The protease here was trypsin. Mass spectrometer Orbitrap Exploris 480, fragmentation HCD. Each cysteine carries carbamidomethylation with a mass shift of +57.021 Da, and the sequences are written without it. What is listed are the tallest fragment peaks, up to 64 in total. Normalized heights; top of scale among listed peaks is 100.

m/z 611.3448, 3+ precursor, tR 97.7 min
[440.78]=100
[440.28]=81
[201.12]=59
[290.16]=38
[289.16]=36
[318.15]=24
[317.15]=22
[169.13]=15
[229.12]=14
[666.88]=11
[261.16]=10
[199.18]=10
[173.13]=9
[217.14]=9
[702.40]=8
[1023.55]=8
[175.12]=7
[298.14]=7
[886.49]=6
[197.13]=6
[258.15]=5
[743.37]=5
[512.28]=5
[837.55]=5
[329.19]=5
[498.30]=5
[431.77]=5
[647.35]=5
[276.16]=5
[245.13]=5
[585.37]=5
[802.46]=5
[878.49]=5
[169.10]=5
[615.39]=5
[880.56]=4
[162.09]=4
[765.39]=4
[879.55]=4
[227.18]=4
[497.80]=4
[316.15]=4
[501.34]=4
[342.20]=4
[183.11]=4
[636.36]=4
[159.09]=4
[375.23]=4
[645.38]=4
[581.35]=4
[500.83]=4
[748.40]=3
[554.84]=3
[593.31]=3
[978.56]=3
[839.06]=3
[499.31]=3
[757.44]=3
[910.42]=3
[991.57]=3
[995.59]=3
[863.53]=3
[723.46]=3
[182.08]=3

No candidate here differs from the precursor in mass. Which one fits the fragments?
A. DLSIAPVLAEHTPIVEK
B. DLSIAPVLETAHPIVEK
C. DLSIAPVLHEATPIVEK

DLSIAPVLHEATPIVEK, candidate C. Counting the matched b and y ions gives 10 for A, 10 for B and 12 for C.

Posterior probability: 0.99
Fragment matches: 201.12: a2, 229.12: b2, 258.15: y2-H2O, 276.16: y2, 298.14: b3-H2O, 316.15: b3, 342.20: internal-IVE, 375.23: y3, 512.28: y9²⁺, 585.37: y5, 647.35: internal-PVLHEA, 666.88: y12²⁺, 702.40: y13²⁺, 757.44: y7, 802.46: y15²⁺, 886.49: y8, 1023.55: y9